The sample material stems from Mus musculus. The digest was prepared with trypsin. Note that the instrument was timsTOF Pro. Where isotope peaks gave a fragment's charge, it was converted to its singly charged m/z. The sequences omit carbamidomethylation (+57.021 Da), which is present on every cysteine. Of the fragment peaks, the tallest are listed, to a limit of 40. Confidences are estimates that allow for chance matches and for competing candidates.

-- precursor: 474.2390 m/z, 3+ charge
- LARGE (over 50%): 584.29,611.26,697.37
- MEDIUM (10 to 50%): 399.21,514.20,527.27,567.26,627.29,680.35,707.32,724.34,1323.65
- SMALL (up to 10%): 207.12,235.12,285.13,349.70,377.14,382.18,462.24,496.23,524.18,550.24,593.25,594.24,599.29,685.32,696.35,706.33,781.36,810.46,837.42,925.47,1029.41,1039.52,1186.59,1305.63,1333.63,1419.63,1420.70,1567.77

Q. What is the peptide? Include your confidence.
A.
#1 PHFNDILGQHSR, 99%

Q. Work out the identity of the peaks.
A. 207.12 [a2]; 235.12 [b2]; 285.13 [internal HF]; 377.14 [internal FND]; 382.18 [b3]; 399.21 [y3]; 496.23 [b4]; 514.20 [internal HFND]; 527.27 [y4]; 567.26 [y5-NH3]; 584.29 [y5]; 593.25 [b5-H2O]; 594.24 [b5-NH3]; 611.26 [b5]; 680.35 [y6-NH3]; 696.35 [a6]; 697.37 [y6]; 706.33 [b6-H2O]; 707.32 [b6-NH3]; 724.34 [b6]; 810.46 [y7]; 837.42 [b7]; 1039.52 [y9]; 1186.59 [y10]; 1305.63 [y11-H2O]; 1323.65 [y11]; 1420.70 [precursor]

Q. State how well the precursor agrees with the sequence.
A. m/z (calc) = 474.2409; error = -3.9 ppm.

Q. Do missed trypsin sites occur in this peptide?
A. The peptide contains none.